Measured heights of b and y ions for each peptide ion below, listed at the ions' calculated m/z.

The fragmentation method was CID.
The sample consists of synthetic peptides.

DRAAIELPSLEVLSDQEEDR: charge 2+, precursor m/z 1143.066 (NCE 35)
[343.172]=1 [b3]
[414.210]=3 [b4]
[419.188]=7 [y3]
[527.294]=5 [b5]
[548.231]=2 [y4]
[598.320]=2 [b11²⁺]
[656.336]=31 [b6]
[676.290]=64 [y5]
[704.396]=1 [b13²⁺]
[710.334]=1 [y12²⁺]
[758.860]=1 [y13²⁺]
[769.420]=15 [b7]
[791.317]=5 [y6]
[805.425]=1 [b15²⁺]
[815.402]=1 [y14²⁺]
[866.473]=1 [b8]
[869.455]=1 [b16²⁺]
[878.349]=8 [y7]
[933.976]=1 [b17²⁺]
[936.465]=1 [y16²⁺]
[953.505]=3 [b9]
[971.984]=1 [y17²⁺]
[991.433]=7 [y8]
[1007.502]=1 [y18²⁺]
[1056.011]=1 [b19²⁺]
[1066.589]=7 [b10]
[1090.501]=25 [y9]
[1195.632]=25 [b11]
[1219.544]=8 [y10]
[1294.700]=8 [b12]
[1332.628]=4 [y11]
[1407.784]=11 [b13]
[1419.660]=6 [y12]
[1494.816]=24 [b14]
[1516.713]=49 [y13]
[1609.843]=100 [b15]
[1629.797]=38 [y14]
[1737.902]=3 [b16]
[1758.839]=7 [y15]
[1866.944]=5 [b17]
[1871.923]=3 [y16]
[1942.960]=2 [y17]
[1995.987]=17 [b18]

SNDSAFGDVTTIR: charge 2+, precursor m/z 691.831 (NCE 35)
[202.082]=2 [b2]
[288.203]=6 [y2]
[317.109]=8 [b3]
[381.211]=1 [y7²⁺]
[389.251]=20 [y3]
[404.141]=7 [b4]
[475.178]=21 [b5]
[490.264]=42 [y9²⁺]
[490.298]=42 [y4]
[533.780]=1 [y10²⁺]
[589.367]=16 [y5]
[591.293]=4 [y11²⁺]
[622.247]=25 [b6]
[679.268]=3 [b7]
[704.394]=16 [y6]
[761.415]=95 [y7]
[794.295]=9 [b8]
[893.364]=15 [b9]
[908.484]=100 [y8]
[979.521]=24 [y9]
[994.411]=10 [b10]
[1066.553]=17 [y10]
[1095.459]=4 [b11]
[1181.580]=12 [y11]
[1208.543]=8 [b12]

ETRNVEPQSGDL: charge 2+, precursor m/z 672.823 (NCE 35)
[231.098]=1 [b2]
[247.129]=2 [y2]
[304.150]=1 [y3]
[365.180]=1 [b6²⁺]
[387.199]=2 [b3]
[391.182]=5 [y4]
[413.706]=1 [b7²⁺]
[477.736]=1 [b8²⁺]
[501.242]=1 [b4]
[519.241]=1 [y5]
[521.252]=4 [b9²⁺]
[549.762]=2 [b10²⁺]
[557.778]=1 [y10²⁺]
[600.310]=12 [b5]
[607.276]=21 [b11²⁺]
[616.294]=100 [y6]
[729.353]=80 [b6]
[745.336]=9 [y7]
[826.405]=1 [b7]
[844.405]=1 [y8]
[954.464]=10 [b8]
[958.448]=2 [y9]
[1041.496]=4 [b9]
[1098.517]=1 [b10]
[1114.549]=1 [y10]
[1213.544]=1 [b11]